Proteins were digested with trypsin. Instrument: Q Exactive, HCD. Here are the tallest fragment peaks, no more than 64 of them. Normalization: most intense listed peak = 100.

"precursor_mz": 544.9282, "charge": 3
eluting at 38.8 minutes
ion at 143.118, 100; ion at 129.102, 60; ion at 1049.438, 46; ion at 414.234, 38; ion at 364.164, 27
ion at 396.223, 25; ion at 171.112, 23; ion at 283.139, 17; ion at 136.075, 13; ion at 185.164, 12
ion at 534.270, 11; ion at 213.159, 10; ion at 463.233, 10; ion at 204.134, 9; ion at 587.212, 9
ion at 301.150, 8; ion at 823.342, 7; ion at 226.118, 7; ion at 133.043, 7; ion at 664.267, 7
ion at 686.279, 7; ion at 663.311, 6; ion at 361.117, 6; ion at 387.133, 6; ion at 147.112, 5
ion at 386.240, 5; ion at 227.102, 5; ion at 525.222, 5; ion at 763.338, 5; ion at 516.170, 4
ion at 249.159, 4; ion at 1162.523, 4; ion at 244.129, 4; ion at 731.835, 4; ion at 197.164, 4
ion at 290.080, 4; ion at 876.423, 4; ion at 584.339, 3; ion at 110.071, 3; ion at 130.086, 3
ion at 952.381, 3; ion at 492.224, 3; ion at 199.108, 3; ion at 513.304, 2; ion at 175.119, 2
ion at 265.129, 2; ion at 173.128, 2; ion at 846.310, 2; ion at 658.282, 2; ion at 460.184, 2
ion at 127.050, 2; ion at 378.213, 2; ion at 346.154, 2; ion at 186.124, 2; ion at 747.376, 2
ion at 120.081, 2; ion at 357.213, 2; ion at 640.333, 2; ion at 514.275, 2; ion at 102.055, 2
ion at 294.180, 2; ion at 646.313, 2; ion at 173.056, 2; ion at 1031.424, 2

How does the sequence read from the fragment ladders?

The precursor is at m/z 544.9282, its charge is 3+, and its neutral mass is 1631.763 Da.

From a start of water plus a proton (19.018), the y ions read from the C-terminal end:
y1 147.112: +128.094 = K
y2 204.134: +57.022 = G
y3 364.164: +160.030 = C(+57.02)
y4 463.233: +99.069 = V
y5 534.270: +71.037 = A
y6 663.311: +129.041 = E
y7 823.342: +160.031 = C(+57.02)
y8 952.381: +129.039 = E
y9 1049.438: +97.057 = P
y10 1162.523: +113.085 = L/I
Last y ion to MH+: 470.25 = an unresolved gap

b fragments, read from the N-terminus, starting with one proton (1.007):
b2 171.112: +170.105 = a gap consistent with A + V, or G + L/I
b? 584.339: +413.227 = an unresolved gap

Joining the ladders at b 171.112 and y 1162.523: 300.14 = an unresolved gap

Combined: <170.105><300.14>LPEC(cam)EAVC(cam)GK. These steps give only the mass of each gap. L = Leu or Ile.

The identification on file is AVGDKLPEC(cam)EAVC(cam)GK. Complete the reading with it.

Gap 170.105 -> AV (170.106)
Gap 300.14 -> GDK (300.143)
The whole peptide comes to 1631.765 Da, against 1631.763 measured.

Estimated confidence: 99%
Annotated peaks: 143.12 [a2]; 129.10 [y1-H2O]; 1049.44 [y9]; 414.23 [internal GDKL]; 364.16 [y3]; 171.11 [b2]; 534.27 [y5]; 463.23 [y4]; 204.13 [y2]; 587.21 [internal PEC(cam)EA]; 301.15 [internal GDK]; 823.34 [y7]; 133.04 [immonium C(cam)]; 686.28 [internal PEC(cam)EAV]; 663.31 [y6]; 361.12 [internal C(cam)EA]; 387.13 [internal PEC(cam)]; 147.11 [y1]; 227.10 [internal PE]; 525.22 [y9²⁺]; 1162.52 [y10]; 244.13 [internal DK]; 731.84 [y13²⁺]; 290.08 [internal EC(cam)]; 584.34 [b6]; 130.09 [y1-NH3]; 952.38 [y8]; 199.11 [internal PE-CO]; 460.18 [internal C(cam)EAV]; 346.15 [y3-H2O]; 186.12 [y2-H2O]; 357.21 [internal DKL]; 102.06 [immonium E]; 173.06 [internal GD]; 1031.42 [y9-H2O]